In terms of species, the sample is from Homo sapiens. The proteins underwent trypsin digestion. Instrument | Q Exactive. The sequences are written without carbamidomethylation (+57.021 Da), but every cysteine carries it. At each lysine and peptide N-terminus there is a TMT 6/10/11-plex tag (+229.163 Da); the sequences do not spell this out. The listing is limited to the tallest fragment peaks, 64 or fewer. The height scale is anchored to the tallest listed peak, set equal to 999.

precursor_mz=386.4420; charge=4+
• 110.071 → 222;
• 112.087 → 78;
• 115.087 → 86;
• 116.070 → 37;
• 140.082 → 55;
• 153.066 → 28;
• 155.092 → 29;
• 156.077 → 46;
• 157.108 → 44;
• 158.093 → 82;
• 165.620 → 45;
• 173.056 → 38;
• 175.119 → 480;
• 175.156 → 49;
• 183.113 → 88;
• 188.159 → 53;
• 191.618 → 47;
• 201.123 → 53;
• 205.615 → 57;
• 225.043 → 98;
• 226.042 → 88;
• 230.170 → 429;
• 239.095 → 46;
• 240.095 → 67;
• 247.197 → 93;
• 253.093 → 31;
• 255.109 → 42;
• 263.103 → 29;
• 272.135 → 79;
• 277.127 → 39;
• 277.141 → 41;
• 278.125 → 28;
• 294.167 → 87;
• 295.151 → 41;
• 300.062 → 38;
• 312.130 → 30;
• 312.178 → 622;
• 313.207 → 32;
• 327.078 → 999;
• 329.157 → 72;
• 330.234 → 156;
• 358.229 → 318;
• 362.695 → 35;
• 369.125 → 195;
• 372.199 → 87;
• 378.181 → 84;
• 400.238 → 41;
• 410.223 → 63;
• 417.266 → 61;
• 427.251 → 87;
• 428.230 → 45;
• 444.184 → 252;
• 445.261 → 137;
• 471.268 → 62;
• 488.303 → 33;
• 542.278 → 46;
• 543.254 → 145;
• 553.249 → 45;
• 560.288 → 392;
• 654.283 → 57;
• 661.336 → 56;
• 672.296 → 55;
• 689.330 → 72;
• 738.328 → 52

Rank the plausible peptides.
  QSDEVGDRDHR, 0.99

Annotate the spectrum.
175.12 y1; 312.18 y2; 378.18 y6(2+); 358.23 b1; 445.26 b2; 560.29 b3; 689.33 b4; 157.11 y1-H2O; 158.09 y1-NH3; 294.17 y2-H2O; 295.15 y2-NH3; 738.33 y6-NH3; 427.25 b2-H2O; 428.23 b2-NH3; 542.28 b3-H2O; 330.23 a1; 417.27 a2; 661.34 a4; 173.06 internal GD; 253.09 internal DH; 272.14 internal DR; 329.16 internal GDR; 444.18 internal GDRD; 110.07 Imm-H; 112.09 Imm-R-NH3; 230.17 tag ion

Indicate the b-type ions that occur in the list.
b1, b2, b3 and b4.

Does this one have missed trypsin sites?
1, located after R8.